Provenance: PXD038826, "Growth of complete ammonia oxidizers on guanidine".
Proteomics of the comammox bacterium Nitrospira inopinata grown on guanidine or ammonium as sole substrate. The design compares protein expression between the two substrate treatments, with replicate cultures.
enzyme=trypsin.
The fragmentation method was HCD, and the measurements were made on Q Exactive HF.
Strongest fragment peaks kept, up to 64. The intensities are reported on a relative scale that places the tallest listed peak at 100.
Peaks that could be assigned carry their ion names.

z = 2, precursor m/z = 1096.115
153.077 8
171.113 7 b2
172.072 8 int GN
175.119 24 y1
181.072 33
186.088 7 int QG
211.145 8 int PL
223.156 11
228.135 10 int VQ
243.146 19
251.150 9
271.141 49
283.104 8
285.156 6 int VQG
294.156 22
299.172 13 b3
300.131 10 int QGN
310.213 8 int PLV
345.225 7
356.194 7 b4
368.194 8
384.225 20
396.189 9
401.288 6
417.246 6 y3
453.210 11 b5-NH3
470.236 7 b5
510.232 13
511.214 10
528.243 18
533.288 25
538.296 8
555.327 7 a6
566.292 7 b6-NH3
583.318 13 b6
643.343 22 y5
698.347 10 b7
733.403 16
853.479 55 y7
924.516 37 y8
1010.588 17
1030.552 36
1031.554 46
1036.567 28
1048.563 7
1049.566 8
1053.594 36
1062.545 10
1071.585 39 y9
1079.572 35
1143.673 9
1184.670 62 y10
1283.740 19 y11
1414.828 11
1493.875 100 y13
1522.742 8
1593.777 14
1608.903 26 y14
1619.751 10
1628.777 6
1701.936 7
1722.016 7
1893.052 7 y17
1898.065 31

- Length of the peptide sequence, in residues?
  Length: 20 residues.

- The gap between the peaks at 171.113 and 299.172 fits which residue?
  The two peaks differ by 128.059; this matches glutamine (Q), residue mass 128.059.

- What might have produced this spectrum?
  AVQGNLDPLVLFAPLPEIER (99%)

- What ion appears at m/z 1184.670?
  The ion observed at m/z 1184.670 is y10. It represents the last 10 residues (LFAPLPEIER), charge 1+.

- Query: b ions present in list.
  b2, b3, b4, b5, b6 and b7.

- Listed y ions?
  y1, y3, y5, y7, y8, y9, y10, y11, y13, y14 and y17.

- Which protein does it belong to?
  Uroporphyrinogen decarboxylase (hemE, A0A0S4KT23), residues 280 to 299.